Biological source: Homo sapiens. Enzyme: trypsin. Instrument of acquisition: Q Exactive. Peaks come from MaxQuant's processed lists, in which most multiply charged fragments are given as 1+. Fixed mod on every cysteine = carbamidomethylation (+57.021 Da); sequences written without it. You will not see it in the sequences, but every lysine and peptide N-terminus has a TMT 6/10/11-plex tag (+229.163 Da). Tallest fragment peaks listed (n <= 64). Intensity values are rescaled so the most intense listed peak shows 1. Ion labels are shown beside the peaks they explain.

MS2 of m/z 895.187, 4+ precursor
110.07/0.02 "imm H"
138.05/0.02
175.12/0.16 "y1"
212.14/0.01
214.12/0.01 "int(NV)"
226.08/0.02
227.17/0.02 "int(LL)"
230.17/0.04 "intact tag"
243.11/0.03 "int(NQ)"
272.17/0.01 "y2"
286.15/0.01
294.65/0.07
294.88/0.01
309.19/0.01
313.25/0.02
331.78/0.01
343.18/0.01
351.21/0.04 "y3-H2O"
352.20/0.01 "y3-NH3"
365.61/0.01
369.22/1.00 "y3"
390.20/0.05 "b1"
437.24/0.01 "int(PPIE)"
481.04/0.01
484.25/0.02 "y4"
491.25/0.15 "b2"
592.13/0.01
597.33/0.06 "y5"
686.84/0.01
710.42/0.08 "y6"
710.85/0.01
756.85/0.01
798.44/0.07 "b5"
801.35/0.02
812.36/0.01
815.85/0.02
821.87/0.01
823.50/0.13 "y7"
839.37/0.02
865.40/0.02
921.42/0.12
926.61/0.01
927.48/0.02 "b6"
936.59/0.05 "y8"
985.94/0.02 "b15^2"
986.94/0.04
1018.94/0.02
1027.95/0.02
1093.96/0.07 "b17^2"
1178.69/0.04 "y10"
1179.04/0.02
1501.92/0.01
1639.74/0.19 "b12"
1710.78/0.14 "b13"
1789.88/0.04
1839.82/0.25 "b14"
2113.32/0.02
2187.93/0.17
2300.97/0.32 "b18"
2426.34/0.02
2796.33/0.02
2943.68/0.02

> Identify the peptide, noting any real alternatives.
CTPPIEASQCHEAEMTDNVNQLLLLDPPR (99%)

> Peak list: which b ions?
b1, b2, b5, b6, b12, b13, b14, b15, b17 and b18.